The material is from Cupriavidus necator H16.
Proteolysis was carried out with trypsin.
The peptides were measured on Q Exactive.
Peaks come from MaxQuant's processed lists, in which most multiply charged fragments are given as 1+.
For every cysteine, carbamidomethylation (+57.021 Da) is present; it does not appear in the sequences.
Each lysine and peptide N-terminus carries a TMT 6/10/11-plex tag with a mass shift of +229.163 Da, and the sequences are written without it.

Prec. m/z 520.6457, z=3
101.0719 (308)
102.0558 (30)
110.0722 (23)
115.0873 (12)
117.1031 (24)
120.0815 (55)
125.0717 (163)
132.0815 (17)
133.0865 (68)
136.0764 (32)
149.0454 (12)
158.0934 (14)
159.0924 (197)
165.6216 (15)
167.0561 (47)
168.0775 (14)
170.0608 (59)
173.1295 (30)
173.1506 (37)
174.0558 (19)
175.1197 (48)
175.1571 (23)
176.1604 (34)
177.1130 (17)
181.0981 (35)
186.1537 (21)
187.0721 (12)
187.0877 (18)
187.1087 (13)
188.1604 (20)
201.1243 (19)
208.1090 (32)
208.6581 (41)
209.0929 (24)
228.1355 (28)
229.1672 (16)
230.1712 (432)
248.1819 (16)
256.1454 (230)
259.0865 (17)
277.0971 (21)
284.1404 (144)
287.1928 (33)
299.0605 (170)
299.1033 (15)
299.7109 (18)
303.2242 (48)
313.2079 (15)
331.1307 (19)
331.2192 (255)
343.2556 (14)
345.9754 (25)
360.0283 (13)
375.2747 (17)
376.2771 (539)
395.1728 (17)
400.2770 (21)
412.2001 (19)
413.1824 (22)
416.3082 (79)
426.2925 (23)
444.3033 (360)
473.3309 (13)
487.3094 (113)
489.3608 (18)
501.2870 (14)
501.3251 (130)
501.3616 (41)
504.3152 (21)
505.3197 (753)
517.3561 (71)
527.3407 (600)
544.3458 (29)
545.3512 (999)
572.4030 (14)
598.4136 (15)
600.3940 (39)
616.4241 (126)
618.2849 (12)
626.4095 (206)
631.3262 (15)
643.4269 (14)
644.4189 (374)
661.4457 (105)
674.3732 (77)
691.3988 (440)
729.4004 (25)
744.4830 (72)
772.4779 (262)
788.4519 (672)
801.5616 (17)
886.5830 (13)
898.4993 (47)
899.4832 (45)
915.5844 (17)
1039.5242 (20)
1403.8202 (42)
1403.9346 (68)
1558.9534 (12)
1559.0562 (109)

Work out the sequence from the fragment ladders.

Converting the precursor at m/z 520.6457 (3+) to neutral mass gives 1558.915 Da.

y series, C-terminal end first, starting from the mass of water plus a proton (19.018):
y1 376.2771: +357.2593 = K(+229.16)
y2 505.3197: +129.0426 = E
y3 691.3988: +186.0791 = W
y4 788.4519: +97.0531 = P
Between the last y ion and the whole peptide (MH+): 771.47 = an unresolved gap

The b ions, taken from the N-terminus, build up from a proton (1.007):
b1 331.2192: +330.2119 = T with the terminal +229.16
b2 444.3033: +113.0841 = L/I
b3 545.3512: +101.0479 = T
b4 644.4189: +99.0677 = V
b5 772.4779: +128.0590 = Q

The peptide comes out as TITVQPWEK, calculated mass 1558.912 Da. The mass differences alone cannot distinguish L from I.

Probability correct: 0.99
Ion assignments:
y1 +K: 376.2771
y2 +E: 505.3197
y3 +W: 691.3988
y4 +P: 788.4519
b1 +T: 331.2192
b2 +I: 444.3033
b3 +T: 545.3512
b4 +V: 644.4189
b5 +Q: 772.4779
y2-H2O: 487.3094
y3-NH3: 674.3732
y5-H2O: 898.4993
y5-NH3: 899.4832
b2-H2O: 426.2925
b3-H2O: 527.3407
b4-H2O: 626.4095
a1: 303.2242
a2: 416.3082
a3: 517.3561
a4: 616.4241
a5: 744.4830
internal TV-CO: 173.1295
internal TV: 201.1243
internal VQ: 228.1355
internal PW-CO: 256.1454
internal PW: 284.1404
internal PWE-H2O: 395.1728
internal QPW: 412.2001
internal PWE: 413.1824
imm. Q: 101.0719
imm. E: 102.0558
imm. W: 159.0924
whole tag: 230.1712